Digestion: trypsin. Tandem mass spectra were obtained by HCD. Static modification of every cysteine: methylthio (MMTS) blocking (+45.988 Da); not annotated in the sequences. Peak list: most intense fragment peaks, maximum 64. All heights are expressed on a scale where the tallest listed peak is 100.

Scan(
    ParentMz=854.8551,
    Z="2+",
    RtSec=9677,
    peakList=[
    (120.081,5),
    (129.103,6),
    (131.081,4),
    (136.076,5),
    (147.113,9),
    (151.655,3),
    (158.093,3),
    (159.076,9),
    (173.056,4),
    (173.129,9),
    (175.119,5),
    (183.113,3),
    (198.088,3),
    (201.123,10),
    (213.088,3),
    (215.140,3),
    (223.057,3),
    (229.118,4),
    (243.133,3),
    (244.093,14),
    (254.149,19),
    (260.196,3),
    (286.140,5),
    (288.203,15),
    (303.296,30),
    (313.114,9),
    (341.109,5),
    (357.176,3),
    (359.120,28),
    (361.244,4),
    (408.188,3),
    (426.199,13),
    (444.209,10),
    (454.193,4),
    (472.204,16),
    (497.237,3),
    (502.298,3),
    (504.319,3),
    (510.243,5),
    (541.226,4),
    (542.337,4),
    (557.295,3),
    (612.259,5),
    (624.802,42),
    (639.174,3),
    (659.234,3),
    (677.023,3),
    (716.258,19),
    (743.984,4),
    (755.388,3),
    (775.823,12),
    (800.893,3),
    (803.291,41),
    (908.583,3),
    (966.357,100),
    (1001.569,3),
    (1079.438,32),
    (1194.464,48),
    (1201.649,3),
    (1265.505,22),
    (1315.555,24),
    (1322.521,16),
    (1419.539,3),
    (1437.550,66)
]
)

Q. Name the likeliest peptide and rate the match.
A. ASLN(deam)GADIYSGCCTLK
Est. probability: 99%

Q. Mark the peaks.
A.
966.357  y8
1437.550  y13
1194.464  y10
803.291  y7
1079.438  y9
359.120  int. N(deam)GAD
1265.505  y11
716.258  y6
254.149  b3-H2O
1322.521  y12
244.093  int. N(deam)GA
426.199  b5-H2O
775.823  y14^2
444.209  b5
201.123  int. SL
147.113  y1
159.076  b2
173.129  int. SL-CO
129.103  y1-H2O
286.140  int. LN(deam)G
136.076  imm(Y)
612.259  b7-H2O
510.243  y4
361.244  y3
131.081  a2
173.056  int. N(deam)G
229.118  int. LN(deam)
1419.539  y13-H2O
183.113  int. SL-H2O
357.176  int. LN(deam)GA
497.237  b6-H2O
659.234  y5
260.196  y2
215.140  int. TL

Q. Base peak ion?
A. The m/z 966.357 peak is y8, meaning the last 8 residues (YSGCCTLK), charge 1+.